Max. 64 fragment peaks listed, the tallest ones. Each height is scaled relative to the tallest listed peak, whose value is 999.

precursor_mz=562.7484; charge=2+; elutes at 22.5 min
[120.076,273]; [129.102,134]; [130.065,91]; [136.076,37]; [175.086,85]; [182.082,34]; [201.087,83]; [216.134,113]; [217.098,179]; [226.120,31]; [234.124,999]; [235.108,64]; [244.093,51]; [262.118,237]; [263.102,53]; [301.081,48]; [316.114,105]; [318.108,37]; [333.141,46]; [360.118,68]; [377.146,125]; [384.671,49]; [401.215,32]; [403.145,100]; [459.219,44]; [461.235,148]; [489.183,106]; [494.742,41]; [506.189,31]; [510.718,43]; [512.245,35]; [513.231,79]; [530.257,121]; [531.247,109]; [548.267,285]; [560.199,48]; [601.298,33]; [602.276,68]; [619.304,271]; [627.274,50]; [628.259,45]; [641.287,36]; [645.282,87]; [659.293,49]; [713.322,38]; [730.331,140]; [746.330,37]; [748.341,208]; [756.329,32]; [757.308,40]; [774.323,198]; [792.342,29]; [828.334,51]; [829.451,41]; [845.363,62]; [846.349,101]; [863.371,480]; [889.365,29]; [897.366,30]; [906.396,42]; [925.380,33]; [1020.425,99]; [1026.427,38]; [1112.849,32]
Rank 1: NFDEASKNEA, near certain
Modified residues: none | Elemental formula: C46H69N13O20 | Theoretical neutral mass: 1123.4782 Da | Intensity explained: 66% | Backbone bonds with an ion: 7 of 9 | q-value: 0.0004
Explained peaks: {"234.124": "a_2+", "863.371": "y_8+", "548.267": "y_5+", "619.304": "y_6+", "262.118": "b_2+", "748.341": "y_7+", "461.235": "y_4+", "730.331": "y_7-H2O+", "377.146": "b_3+", "530.257": "y_5-H2O+", "216.134": "internal SK", "531.247": "y_5-NH3+", "316.114": "y_3-NH3+", "846.349": "y_8-NH3+", "403.145": "internal DEAS", "201.087": "y_2-H2O+", "602.276": "y_6-NH3+", "360.118": "b_3-NH3+", "235.108": "internal FD-CO", "845.363": "y_8-H2O+", "263.102": "internal FD", "244.093": "internal NE", "560.199": "b_5-NH3+", "333.141": "y_3+", "459.219": "internal SKNE", "906.396": "b_8+", "601.298": "y_6-H2O+", "401.215": "internal ASKN", "506.189": "b_4+", "792.342": "b_7+", "889.365": "b_8-NH3+"}

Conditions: The sample is from Homo sapiens. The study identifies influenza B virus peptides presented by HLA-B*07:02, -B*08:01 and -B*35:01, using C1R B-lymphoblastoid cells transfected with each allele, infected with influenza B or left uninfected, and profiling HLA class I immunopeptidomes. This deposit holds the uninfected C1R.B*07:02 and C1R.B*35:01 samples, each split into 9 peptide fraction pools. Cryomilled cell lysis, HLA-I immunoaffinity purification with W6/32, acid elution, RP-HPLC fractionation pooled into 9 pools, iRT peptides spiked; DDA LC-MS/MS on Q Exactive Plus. The sample: strain: C1R.B*35:01; material: B-lymphoblastoid cells; genotype: transfected with HLA-B*35:01; treatment: uninfected; extract: HLA class I peptides immunopurified with W6/32 antibody; fraction: pool 6. Protease treatment was omitted before the peptides were measured.